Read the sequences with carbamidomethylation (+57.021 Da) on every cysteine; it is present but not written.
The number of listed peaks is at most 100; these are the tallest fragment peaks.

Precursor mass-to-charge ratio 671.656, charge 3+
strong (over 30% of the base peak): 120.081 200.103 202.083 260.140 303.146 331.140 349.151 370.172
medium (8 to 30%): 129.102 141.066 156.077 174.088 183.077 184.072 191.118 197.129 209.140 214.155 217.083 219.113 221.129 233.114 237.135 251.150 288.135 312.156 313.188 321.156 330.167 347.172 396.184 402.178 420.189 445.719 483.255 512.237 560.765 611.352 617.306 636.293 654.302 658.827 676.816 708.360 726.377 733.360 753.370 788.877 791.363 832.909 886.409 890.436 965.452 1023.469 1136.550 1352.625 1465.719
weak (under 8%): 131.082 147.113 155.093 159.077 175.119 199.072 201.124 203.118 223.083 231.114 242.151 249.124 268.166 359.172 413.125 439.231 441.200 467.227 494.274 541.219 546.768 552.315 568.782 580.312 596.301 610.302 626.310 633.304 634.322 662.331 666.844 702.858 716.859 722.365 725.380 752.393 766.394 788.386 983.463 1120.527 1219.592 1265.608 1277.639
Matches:
* (carb)-GTFAQLSELHCDKLHVD [firm]
Formula: C86H133N25O29S | Monoisotopic mass: 2011.9422 Da | Intensity explained: 63% | Bonds covered: 14 of 16 | Neutral mass: 2011.946 Da | Order taken from the database: G1-T2, V16-D17
Ion assignments: 120.081 Imm-F, 331.140 b3-H2O, 370.172 y3, 349.151 b3, 202.083 b2, 200.103 int. AQ, 1023.469 y8, 221.129 int. TF-CO, 886.409 y7, 788.877 y13-NH3^2, 832.909 y14^2, 237.135 int. HV, 676.816 y11^2, 184.072 b2-H2O, 347.172 int. FAQ, 733.360 y12^2, 251.150 int. LH, 420.189 b4, 1352.625 y11, 174.088 a2, 191.118 int. FA-CO, 214.155 int. QL-CO, 313.188 int. AQL, 611.352 y5, 233.114 y2, 726.377 y6, 512.237 y8^2, 708.360 y6-H2O, 330.167 int. LSE, 219.113 int. FA, 1136.550 y9, 312.156 int. LSE-H2O, 209.140 int. HV-CO, 321.156 a3, 1465.719 y12, 402.178 b4-H2O, 483.255 y4, 217.083 int. SE, 541.219 int. HCDK, 249.124 int. TF, 231.114 int. TF-H2O, 201.124 int. LS, 568.782 y9^2, 633.304 y10^2, 242.151 int. QL, 413.125 int. HCD, 199.072 int. SE-H2O, 467.227 int. SELH, 494.274 int. DKLH, 788.386 y13-H2O^2, 1265.608 y10

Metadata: Sample organism: Homo sapiens. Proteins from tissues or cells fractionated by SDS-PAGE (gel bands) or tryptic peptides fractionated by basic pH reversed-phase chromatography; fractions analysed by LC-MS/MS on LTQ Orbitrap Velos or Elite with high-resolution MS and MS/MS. Experimental condition: clinical group: histologically normal; time: fetal; material: liver; extract: basic reversed-phase peptide fractionation; method: basic reversed-phase fractionation, LTQ Orbitrap Elite; fraction: 24. Dissociation method: HCD.